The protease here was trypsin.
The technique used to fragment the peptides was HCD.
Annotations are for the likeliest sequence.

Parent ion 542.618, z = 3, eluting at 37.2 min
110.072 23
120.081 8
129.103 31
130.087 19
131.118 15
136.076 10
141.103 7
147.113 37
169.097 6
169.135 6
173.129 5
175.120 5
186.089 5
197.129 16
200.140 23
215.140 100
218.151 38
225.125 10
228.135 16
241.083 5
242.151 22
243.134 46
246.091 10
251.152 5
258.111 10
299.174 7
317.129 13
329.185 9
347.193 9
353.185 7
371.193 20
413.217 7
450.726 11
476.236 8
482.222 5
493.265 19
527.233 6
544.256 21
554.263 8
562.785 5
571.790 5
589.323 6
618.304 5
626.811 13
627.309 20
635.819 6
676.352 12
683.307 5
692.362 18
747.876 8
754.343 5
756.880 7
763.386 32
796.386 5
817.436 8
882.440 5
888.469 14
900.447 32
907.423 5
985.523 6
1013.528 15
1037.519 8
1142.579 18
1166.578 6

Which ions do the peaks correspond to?
147.113 -> y1 +K; 218.151 -> y2 +A; 347.193 -> y3 +E; 476.236 -> y4 +E; 589.323 -> y5 +L; 676.352 -> y6 +S; 763.386 -> y7 +S; 900.447 -> y8 +H; 450.726 -> y8^2; 1013.528 -> y9 +L; 1142.579 -> y10 +E; 571.790 -> y10^2; 635.819 -> y11^2 +Q; 692.362 -> y12^2 +L; 756.880 -> y13^2 +E; 243.134 -> b2 +LE; 129.103 -> y1-H2O; 130.087 -> y1-NH3; 200.140 -> y2-H2O; 329.185 -> y3-H2O; 882.440 -> y8-H2O; 562.785 -> y10-H2O^2; 626.811 -> y11-H2O^2; 627.309 -> y11-NH3^2; 747.876 -> y13-H2O^2; 225.125 -> b2-H2O; 215.140 -> a2; 242.151 -> int(LQ); 251.152 -> int(LH); 258.111 -> int(QE); 353.185 -> int(ELQ-H2O); 371.193 -> int(ELQ); 110.072 -> Imm-H

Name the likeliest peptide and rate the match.
LELQELHSSLEEAK
Confidence: secure

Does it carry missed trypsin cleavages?
No, none.

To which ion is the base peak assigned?
For m/z 215.140, the assignment is a2: the first 2 residues (LE), charge 1+, minus CO.

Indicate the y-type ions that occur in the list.
y1, y2, y3, y4, y5, y6, y7, y8, y9, y10, y11, y12 and y13.